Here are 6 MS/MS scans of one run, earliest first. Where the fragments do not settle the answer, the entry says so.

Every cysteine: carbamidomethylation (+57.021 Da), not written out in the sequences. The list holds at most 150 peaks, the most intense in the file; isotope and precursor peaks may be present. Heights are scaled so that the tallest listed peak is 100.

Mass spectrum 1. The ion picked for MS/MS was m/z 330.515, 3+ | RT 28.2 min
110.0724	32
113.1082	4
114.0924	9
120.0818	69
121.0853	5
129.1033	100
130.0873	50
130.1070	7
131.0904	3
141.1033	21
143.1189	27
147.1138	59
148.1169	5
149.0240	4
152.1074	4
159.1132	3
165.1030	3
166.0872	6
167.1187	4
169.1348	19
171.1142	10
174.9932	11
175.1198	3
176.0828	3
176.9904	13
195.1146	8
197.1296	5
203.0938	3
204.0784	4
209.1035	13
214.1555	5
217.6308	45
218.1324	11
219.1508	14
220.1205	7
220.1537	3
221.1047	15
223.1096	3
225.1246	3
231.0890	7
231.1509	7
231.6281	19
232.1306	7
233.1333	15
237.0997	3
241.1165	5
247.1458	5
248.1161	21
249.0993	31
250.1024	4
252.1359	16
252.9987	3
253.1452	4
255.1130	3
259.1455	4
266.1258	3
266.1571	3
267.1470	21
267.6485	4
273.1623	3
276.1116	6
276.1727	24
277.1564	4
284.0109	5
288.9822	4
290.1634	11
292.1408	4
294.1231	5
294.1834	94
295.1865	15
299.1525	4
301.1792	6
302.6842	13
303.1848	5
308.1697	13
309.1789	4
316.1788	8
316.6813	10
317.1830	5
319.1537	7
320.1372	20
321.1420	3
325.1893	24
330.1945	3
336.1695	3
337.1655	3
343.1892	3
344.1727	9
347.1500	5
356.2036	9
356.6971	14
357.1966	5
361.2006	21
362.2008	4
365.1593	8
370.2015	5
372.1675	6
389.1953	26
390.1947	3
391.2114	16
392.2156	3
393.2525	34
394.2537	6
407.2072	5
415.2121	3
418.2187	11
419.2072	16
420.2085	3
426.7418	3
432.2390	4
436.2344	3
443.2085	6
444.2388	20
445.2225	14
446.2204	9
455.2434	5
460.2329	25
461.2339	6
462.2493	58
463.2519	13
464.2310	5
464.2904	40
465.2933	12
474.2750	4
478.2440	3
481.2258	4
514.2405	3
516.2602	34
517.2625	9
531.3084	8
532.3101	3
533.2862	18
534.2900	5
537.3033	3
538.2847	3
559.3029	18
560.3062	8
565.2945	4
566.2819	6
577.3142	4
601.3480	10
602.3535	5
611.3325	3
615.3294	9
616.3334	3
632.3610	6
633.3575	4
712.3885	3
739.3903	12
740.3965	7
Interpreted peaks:
| m/z | ion |
|---|---|
| 147.1138 | y1 |
| 294.1834 | y2 |
| 393.2525 | y3 |
| 197.1296 | y3^2 |
| 464.2904 | y4 |
| 601.3480 | y5 |
| 301.1792 | y5^2 |
| 129.1033 | y1-H2O |
| 130.0873 | y1-NH3 |
| 276.1727 | y2-H2O |
| 277.1564 | y2-NH3 |
| 712.3885 | y6-NH3 |
| 356.6971 | y6-NH3^2 |
| 325.1893 | b3-CH4SO |
| 462.2493 | b4-CH4SO |
| 255.1130 | b4-NH3^2 |
| 533.2862 | b5-CH4SO |
| 233.1333 | a2 |
| 337.1655 | int(QHA) |
| 436.2344 | int(QHAV) |
| 455.2434 | int(HAVF) |
| 110.0724 | imm(H) |
| 120.0818 | imm(F) |
| 121.0853 | imm(F) 13C |
| 130.1070 | y1-H2O 13C |
| 131.0904 | y1-NH3 13C |
| 148.1169 | y1 13C |
| 295.1865 | y2 13C |
| 357.1966 | y6-NH3^2 13C |
| 394.2537 | y3 13C |
| 463.2519 | b4-CH4SO 13C |
| 465.2933 | y4 13C |
| 534.2900 | b5-CH4SO 13C |
| 602.3535 | y5 13C |
Top hit: M(ox)IQHAVFK (confidence 99%)

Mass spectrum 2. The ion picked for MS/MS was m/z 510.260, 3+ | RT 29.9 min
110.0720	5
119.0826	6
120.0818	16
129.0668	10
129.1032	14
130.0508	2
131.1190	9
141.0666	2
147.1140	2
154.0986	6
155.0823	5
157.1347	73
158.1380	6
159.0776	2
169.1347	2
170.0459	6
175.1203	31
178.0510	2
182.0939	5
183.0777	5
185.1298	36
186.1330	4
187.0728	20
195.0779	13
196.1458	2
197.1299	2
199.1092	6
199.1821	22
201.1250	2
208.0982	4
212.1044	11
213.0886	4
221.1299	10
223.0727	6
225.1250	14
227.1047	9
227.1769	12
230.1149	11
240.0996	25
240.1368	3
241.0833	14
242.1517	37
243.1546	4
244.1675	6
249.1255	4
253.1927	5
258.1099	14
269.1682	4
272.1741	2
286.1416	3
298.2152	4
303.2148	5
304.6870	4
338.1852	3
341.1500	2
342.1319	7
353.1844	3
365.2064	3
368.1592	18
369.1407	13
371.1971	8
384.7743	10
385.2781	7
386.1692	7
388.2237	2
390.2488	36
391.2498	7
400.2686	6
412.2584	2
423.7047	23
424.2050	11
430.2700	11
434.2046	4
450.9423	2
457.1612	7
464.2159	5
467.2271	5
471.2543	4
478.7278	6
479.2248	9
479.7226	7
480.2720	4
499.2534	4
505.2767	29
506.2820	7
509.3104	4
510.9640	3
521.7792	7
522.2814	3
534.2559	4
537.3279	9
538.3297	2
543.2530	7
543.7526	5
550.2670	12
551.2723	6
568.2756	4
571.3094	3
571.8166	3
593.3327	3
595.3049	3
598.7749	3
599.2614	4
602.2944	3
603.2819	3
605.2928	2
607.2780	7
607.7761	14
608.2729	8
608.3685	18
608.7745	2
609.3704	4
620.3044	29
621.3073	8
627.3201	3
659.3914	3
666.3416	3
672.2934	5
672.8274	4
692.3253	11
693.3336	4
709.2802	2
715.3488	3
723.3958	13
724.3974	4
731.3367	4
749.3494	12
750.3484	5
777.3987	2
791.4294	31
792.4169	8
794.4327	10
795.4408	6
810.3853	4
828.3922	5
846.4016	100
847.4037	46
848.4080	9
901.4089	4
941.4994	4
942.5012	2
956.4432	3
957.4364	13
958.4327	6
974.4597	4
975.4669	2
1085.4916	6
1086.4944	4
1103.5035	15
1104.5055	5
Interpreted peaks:
| m/z | ion |
|---|---|
| 175.1203 | y1 |
| 303.2148 | y2 |
| 390.2488 | y3 |
| 505.2767 | y4 |
| 620.3044 | y5 |
| 749.3494 | y6 |
| 846.4016 | y7 |
| 423.7047 | y7^2 |
| 974.4597 | y8 |
| 1103.5035 | y9 |
| 672.8274 | y11^2 |
| 185.1298 | b2 |
| 298.2152 | b3 |
| 602.2944 | y5-H2O |
| 603.2819 | y5-NH3 |
| 731.3367 | y6-H2O |
| 828.3922 | y7-H2O |
| 956.4432 | y8-H2O |
| 957.4364 | y8-NH3 |
| 478.7278 | y8-H2O^2 |
| 479.2248 | y8-NH3^2 |
| 1085.4916 | y9-H2O |
| 543.2530 | y9-H2O^2 |
| 607.2780 | y10-H2O^2 |
| 607.7761 | y10-NH3^2 |
| 157.1347 | a2 |
| 199.1092 | int(PE-CO) |
| 199.1821 | int(LL-CO) |
| 227.1047 | int(PE) |
| 227.1769 | int(LL) |
| 230.1149 | int(QQ(deam)-CO) |
| 242.1517 | int(LQ) |
| 258.1099 | int(QQ(deam)) |
| 342.1319 | int(PED) |
| 371.1971 | int(LQQ(deam)) |
| 386.1692 | int(QQ(deam)Q) |
| 457.1612 | int(PEDD) |
| 499.2534 | int(LQQ(deam)Q) |
| 672.2934 | int(PEDDSK) |
| 158.1380 | a2 13C |
| 186.1330 | b2 13C |
| 243.1546 | int(LQ) 13C |
| 391.2498 | y3 13C |
| 424.2050 | y7^2 13C |
| 479.7226 | y8-NH3^2 13C |
| 506.2820 | y4 13C |
| 543.7526 | y9-H2O^2 13C |
| 608.2729 | y10-NH3^2 13C |
| 608.7745 | y10-NH3^2 13C2 |
| 621.3073 | y5 13C |
| 750.3484 | y6 13C |
| 847.4037 | y7 13C |
| 848.4080 | y7 13C2 |
| 958.4327 | y8-NH3 13C |
| 975.4669 | y8 13C |
| 1086.4944 | y9-H2O 13C |
| 1104.5055 | y9 13C |
Top hit: ALLQQ(deam)QPEDDSKR (confidence 85%); ALLQ(deam)QQPEDDSKR (confidence 15%)
Same sequence; the site is what is uncertain.

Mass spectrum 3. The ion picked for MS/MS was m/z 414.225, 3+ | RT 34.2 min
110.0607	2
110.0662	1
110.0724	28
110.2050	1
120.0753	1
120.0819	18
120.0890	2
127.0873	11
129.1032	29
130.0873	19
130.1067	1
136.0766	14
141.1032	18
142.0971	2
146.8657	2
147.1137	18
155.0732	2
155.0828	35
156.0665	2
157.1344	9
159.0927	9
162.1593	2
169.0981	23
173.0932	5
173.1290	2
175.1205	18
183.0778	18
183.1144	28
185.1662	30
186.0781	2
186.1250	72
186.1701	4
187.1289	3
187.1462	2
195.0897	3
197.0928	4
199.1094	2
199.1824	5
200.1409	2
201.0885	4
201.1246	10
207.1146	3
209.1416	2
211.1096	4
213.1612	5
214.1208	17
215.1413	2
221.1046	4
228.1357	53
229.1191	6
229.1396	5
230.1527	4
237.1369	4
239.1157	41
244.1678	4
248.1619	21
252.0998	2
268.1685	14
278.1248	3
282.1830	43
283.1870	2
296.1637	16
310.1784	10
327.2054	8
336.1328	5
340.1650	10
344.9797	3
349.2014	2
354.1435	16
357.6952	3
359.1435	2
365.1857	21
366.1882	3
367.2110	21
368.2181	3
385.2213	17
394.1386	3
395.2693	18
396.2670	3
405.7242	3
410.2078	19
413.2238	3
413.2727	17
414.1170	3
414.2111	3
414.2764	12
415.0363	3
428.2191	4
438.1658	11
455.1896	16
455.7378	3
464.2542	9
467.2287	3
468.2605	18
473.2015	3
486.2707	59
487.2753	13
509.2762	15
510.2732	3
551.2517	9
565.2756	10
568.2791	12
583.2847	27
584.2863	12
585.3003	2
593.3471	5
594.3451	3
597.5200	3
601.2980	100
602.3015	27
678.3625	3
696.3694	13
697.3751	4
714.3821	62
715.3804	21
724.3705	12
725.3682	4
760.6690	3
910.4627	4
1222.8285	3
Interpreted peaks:
| m/z | ion |
|---|---|
| 147.1137 | y1 |
| 248.1619 | y2 |
| 385.2213 | y3 |
| 486.2707 | y4 |
| 601.2980 | y5 |
| 714.3821 | y6 |
| 357.6952 | y6^2 |
| 464.2542 | y8^2 |
| 201.0885 | b2 |
| 428.2191 | b4 |
| 129.1032 | y1-H2O |
| 130.0873 | y1-NH3 |
| 230.1527 | y2-H2O |
| 367.2110 | y3-H2O |
| 468.2605 | y4-H2O |
| 583.2847 | y5-H2O |
| 696.3694 | y6-H2O |
| 910.4627 | y8-NH3 |
| 455.7378 | y8-NH3^2 |
| 183.0778 | b2-H2O |
| 296.1637 | b3-H2O |
| 410.2078 | b4-H2O |
| 509.2762 | b5-H2O |
| 173.0932 | a2 |
| 327.2054 | int(LNV) |
| 336.1328 | int(N(deam)TH-H2O) |
| 340.1650 | int(THT) |
| 354.1435 | int(N(deam)TH) |
| 455.1896 | int(N(deam)THT) |
| 467.2287 | int(IN(deam)TH) |
| 110.0724 | imm(H) |
| 130.1067 | y1-H2O 13C |
| 368.2181 | y3-H2O 13C |
| 487.2753 | y4 13C |
| 584.2863 | y5-H2O 13C |
| 602.3015 | y5 13C |
| 697.3751 | y6-H2O 13C |
| 715.3804 | y6 13C |
Top hit: EALNVIN(deam)THTK (confidence 99%)

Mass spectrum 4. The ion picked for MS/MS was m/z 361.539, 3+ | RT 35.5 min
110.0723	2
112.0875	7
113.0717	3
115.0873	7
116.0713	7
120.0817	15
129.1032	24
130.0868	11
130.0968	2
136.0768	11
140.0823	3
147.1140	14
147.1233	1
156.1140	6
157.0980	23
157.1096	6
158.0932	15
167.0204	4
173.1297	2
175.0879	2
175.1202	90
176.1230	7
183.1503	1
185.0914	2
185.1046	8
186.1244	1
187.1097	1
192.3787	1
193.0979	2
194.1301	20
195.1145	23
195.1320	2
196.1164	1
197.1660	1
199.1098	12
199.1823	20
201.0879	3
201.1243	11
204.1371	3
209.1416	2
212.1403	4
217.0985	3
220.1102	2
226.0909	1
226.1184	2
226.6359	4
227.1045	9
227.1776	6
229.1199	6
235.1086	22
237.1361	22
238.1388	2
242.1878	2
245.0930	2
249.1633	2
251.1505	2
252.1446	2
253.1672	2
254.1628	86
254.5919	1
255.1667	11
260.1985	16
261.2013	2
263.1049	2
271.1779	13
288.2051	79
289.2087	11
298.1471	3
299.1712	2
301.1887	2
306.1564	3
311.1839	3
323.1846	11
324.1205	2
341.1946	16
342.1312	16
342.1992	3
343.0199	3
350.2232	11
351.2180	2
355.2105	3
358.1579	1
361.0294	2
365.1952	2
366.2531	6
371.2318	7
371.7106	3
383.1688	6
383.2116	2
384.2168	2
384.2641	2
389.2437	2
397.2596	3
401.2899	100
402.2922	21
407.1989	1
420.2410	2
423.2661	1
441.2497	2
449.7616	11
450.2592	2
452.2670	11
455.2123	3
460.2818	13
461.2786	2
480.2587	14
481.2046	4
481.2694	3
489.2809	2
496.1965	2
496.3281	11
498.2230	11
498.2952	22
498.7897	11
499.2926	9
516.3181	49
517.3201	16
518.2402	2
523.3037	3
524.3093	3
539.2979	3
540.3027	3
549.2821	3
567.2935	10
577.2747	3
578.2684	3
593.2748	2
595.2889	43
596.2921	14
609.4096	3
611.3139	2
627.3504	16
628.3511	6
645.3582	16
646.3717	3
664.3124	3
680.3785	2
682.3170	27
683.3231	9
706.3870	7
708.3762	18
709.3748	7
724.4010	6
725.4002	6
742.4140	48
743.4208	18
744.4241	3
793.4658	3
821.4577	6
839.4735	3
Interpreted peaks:
| m/z | ion |
|---|---|
| 175.1202 | y1 |
| 288.2051 | y2 |
| 401.2899 | y3 |
| 516.3181 | y4 |
| 645.3582 | y5 |
| 323.1846 | y5^2 |
| 742.4140 | y6 |
| 371.7106 | y6^2 |
| 449.7616 | y7^2 |
| 185.0914 | b2 |
| 341.1946 | b3 |
| 567.2935 | b5 |
| 682.3170 | b6 |
| 157.1096 | y1-H2O |
| 158.0932 | y1-NH3 |
| 271.1779 | y2-NH3 |
| 384.2641 | y3-NH3 |
| 627.3504 | y5-H2O |
| 724.4010 | y6-H2O |
| 441.2497 | y7-NH3^2 |
| 489.2809 | y8-H2O^2 |
| 420.2410 | b4-H2O |
| 549.2821 | b5-H2O |
| 664.3124 | b6-H2O |
| 157.0980 | a2 |
| 539.2979 | a5 |
| 199.1098 | int(PQ(deam)-CO) |
| 199.1823 | int(LI-CO) |
| 201.1243 | int(DL-CO) |
| 227.1045 | int(PQ(deam)) |
| 227.1776 | int(LI) |
| 229.1199 | int(DL) |
| 254.1628 | int(PR) |
| 342.1312 | int(PQ(deam)D) |
| 351.2180 | int(PRP) |
| 480.2587 | int(PRPQ(deam)) |
| 595.2889 | int(PRPQ(deam)D) |
| 708.3762 | int(PRPQ(deam)DL) |
| 112.0875 | imm(R-NH3) |
| 176.1230 | y1 13C |
| 255.1667 | int(PR) 13C |
| 289.2087 | y2 13C |
| 342.1992 | b3 13C |
| 402.2922 | y3 13C |
| 450.2592 | y7^2 13C |
| 517.3201 | y4 13C |
| 596.2921 | int(PRPQ(deam)D) 13C |
| 628.3511 | y5-H2O 13C |
| 683.3231 | b6 13C |
| 709.3748 | int(PRPQ(deam)DL) 13C |
| 725.4002 | y6-H2O 13C |
| 743.4208 | y6 13C |
| 744.4241 | y6 13C2 |
Top hit: SPRPQ(deam)DLIR (confidence 99%)

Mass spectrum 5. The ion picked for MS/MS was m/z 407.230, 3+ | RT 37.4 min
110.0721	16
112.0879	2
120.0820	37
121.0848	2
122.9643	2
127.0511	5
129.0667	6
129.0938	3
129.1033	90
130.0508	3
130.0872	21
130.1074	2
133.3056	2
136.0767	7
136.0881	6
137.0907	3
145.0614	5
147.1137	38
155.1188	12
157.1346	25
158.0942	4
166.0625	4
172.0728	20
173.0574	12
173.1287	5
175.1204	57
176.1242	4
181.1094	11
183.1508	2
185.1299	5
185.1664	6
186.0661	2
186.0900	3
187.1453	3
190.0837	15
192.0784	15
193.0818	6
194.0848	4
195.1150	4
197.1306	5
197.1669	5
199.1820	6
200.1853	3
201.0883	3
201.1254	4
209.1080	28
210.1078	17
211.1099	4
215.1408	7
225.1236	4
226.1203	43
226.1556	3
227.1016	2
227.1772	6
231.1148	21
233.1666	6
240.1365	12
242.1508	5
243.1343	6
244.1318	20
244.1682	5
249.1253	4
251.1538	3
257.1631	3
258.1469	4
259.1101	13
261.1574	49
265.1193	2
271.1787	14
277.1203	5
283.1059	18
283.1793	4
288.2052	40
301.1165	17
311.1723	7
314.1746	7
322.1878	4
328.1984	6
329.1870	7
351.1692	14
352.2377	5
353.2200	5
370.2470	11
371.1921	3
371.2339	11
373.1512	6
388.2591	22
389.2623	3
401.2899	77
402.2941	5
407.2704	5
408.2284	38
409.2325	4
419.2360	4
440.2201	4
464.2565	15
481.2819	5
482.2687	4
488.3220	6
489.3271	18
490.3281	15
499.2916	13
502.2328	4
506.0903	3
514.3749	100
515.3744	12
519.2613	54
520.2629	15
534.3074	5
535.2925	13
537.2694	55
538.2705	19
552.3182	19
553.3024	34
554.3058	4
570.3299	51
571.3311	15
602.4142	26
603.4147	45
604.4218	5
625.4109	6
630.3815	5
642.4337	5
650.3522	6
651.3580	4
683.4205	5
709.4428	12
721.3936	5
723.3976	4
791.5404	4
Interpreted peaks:
| m/z | ion |
|---|---|
| 147.1137 | y1 |
| 261.1574 | y2 |
| 537.2694 | y4 |
| 650.3522 | y5 |
| 721.3936 | y6 |
| 482.2687 | y8^2 |
| 257.1631 | b2 |
| 370.2470 | b3 |
| 499.2916 | b4 |
| 570.3299 | b5 |
| 683.4205 | b6 |
| 129.1033 | y1-H2O |
| 130.0872 | y1-NH3 |
| 244.1318 | y2-NH3 |
| 519.2613 | y4-H2O |
| 240.1365 | b2-NH3 |
| 352.2377 | b3-H2O |
| 353.2200 | b3-NH3 |
| 481.2819 | b4-H2O |
| 552.3182 | b5-H2O |
| 553.3024 | b5-NH3 |
| 314.1746 | int(LQ(deam)A) |
| 120.0820 | imm(F) |
| 121.0848 | imm(F) 13C |
| 130.1074 | y1-H2O 13C |
| 520.2629 | y4-H2O 13C |
| 538.2705 | y4 13C |
| 554.3058 | b5-NH3 13C |
| 571.3311 | b5 13C |
| 651.3580 | y5 13C |
Top hit: KQLQ(deam)AIEFNK (confidence 60%); KQ(deam)LQAIEFNK (confidence 40%)
Same sequence; the site is what is uncertain.

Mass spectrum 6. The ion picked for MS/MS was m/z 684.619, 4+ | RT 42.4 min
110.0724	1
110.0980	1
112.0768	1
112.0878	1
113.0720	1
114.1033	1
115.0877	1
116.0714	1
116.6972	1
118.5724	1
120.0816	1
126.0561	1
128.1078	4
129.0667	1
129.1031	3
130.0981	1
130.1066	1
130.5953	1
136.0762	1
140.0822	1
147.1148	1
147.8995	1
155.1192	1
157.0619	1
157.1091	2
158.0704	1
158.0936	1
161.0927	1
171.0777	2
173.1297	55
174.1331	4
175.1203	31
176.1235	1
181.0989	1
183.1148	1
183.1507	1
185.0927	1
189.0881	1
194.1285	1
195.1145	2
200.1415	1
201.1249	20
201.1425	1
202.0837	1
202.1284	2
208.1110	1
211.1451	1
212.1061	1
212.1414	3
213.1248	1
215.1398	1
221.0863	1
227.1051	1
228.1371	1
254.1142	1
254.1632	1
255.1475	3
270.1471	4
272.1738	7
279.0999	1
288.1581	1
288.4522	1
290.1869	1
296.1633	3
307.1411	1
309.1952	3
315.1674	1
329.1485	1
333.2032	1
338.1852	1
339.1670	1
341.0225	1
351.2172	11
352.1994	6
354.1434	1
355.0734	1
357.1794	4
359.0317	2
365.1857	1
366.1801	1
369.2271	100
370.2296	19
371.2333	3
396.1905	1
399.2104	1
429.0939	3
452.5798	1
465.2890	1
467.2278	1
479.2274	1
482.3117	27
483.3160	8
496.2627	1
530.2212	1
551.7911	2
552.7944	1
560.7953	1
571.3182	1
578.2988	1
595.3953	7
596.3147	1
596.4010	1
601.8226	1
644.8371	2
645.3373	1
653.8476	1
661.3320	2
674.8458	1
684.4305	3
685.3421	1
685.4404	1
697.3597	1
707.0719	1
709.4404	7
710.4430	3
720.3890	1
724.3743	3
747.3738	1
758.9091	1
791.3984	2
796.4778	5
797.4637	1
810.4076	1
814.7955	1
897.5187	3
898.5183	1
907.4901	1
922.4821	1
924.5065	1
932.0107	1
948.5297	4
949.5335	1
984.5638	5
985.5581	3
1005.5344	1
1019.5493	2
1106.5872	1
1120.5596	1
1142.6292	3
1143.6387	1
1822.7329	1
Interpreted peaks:
| m/z | ion |
|---|---|
| 175.1203 | y1 |
| 272.1738 | y2 |
| 369.2271 | y3 |
| 482.3117 | y4 |
| 595.3953 | y5 |
| 709.4404 | y6 |
| 796.4778 | y7 |
| 897.5187 | y8 |
| 984.5638 | y9 |
| 1142.6292 | y11 |
| 201.1249 | b2 |
| 288.1581 | b3 |
| 697.3597 | b15^2 |
| 157.1091 | y1-H2O |
| 158.0936 | y1-NH3 |
| 254.1632 | y2-H2O |
| 255.1475 | y2-NH3 |
| 351.2172 | y3-H2O |
| 352.1994 | y3-NH3 |
| 465.2890 | y4-NH3 |
| 183.1148 | b2-H2O |
| 270.1471 | b3-H2O |
| 357.1794 | b4-H2O |
| 173.1297 | a2 |
| 161.0927 | int(TS-CO) |
| 171.0777 | int(TS-H2O) |
| 183.1507 | int(IP-CO) |
| 185.0927 | int(SP) |
| 189.0881 | int(TS) |
| 195.1145 | int(PP) |
| 200.1415 | int(NI-CO) |
| 202.0837 | int(SN) |
| 211.1451 | int(IP) |
| 228.1371 | int(NI) |
| 296.1633 | int(PPT) |
| 315.1674 | int(SNI) |
| 112.0878 | imm(R-NH3) |
| 174.1331 | a2 13C |
| 176.1235 | y1 13C |
| 202.1284 | b2 13C |
| 370.2296 | y3 13C |
| 371.2333 | y3 13C2 |
| 483.3160 | y4 13C |
| 596.4010 | y5 13C |
| 710.4430 | y6 13C |
| 898.5183 | y8 13C |
| 1143.6387 | y11 13C |
Top hit: TVSSPPTSPRPGSAATVSASTSNIIPPR (confidence 90%)

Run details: Origin (species): Homo sapiens. The proteins were cleaved with trypsin. Note that fragmentation was by HCD.